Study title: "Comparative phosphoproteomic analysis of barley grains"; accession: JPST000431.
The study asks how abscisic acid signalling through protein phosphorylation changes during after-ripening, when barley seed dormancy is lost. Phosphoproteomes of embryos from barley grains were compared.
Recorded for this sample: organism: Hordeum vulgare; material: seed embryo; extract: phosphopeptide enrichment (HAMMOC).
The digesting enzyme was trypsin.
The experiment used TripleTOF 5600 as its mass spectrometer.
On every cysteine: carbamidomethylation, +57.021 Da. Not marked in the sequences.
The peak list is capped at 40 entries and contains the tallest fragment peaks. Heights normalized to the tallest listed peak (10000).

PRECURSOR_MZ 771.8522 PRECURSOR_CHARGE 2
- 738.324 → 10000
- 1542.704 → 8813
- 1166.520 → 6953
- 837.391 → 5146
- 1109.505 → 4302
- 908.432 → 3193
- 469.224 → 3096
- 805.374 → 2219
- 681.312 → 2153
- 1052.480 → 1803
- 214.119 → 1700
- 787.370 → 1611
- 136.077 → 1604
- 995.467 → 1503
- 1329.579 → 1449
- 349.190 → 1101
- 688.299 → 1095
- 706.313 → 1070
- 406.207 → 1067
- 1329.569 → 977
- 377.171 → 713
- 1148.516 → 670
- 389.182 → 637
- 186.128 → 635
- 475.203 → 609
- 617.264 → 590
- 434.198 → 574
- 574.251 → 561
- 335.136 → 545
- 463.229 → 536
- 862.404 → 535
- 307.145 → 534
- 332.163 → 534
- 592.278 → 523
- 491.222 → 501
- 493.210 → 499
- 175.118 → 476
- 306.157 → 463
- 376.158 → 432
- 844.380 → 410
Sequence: GGVYGGGSAVGPDYMR
ID confidence: almost certain, 99%
Chemical formula: C66H99N19O22S | Theoretical neutral mass: 1541.6933 Da | Error: -2.2 ppm | Bond coverage: 12 of 15
Ion assignments:
175.12 → y1
306.16 → y2
469.22 → y3
681.31 → y5
738.32 → y6
837.39 → y7
908.43 → y8
995.47 → y9
1052.48 → y10
1109.51 → y11
1166.52 → y12
1329.58 → y13
214.12 → b3
434.20 → b5
491.22 → b6
706.31 → b9
805.37 → b10
862.40 → b11
1148.52 → y12-18
617.26 → b8-18
688.30 → b9-18
787.37 → b10-18
844.38 → b11-18
406.21 → a5
463.23 → a6
1542.70 → precursor
335.14 → internal YGGG
136.08 → imm(Y)